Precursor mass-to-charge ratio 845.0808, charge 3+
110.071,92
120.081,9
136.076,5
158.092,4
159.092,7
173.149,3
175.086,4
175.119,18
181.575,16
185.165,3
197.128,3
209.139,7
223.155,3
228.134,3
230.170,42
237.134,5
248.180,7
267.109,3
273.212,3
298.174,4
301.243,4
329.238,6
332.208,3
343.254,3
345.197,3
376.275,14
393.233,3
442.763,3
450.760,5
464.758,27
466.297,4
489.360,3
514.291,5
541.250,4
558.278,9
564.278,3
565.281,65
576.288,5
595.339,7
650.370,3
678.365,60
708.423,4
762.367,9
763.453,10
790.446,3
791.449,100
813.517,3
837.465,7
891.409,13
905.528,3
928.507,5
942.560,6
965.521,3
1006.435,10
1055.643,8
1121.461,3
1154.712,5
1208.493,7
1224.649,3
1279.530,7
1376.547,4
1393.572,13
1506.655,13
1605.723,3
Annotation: 175.12 = y1 +R | 576.29 = y4 +W[+15.9949]QA | 762.37 = y5 +W | 891.41 = y6 +E | 1006.44 = y7 +D | 1121.46 = y8 +D | 1208.49 = y9 +S | 1279.53 = y10 +A | 1393.57 = y11 +N | 1506.66 = y12 +I | 1605.72 = y13 +V | 393.23 = b1 +[+229.1629]-Y | 565.28 = b3 +GD | 678.37 = b4 +I | 791.45 = b5 +L | 928.51 = b6 +H | 464.76 = b6^2 | 514.29 = b7^2 +V | 158.09 = y1-17 | 558.28 = y4-18 | 1376.55 = y11-17 | 650.37 = a4 | 763.45 = a5 | 209.14 = int HV-28 | 228.13 = int IN | 237.13 = int HV | 110.07 = Imm-H | 136.08 = Imm-Y | 159.09 = Imm-W | 230.17 = intact tag
Likeliest peptide: [+229.1629]-YGDILHVINASDDEWW[+15.9949]QAR - more likely than not
Observed mass: 2532.221 Da

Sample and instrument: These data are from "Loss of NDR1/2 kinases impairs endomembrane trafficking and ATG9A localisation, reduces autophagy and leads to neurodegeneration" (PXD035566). Species: Mus musculus. Digestion protease: trypsin. Instrument: Orbitrap Eclipse (fragmentation by HCD).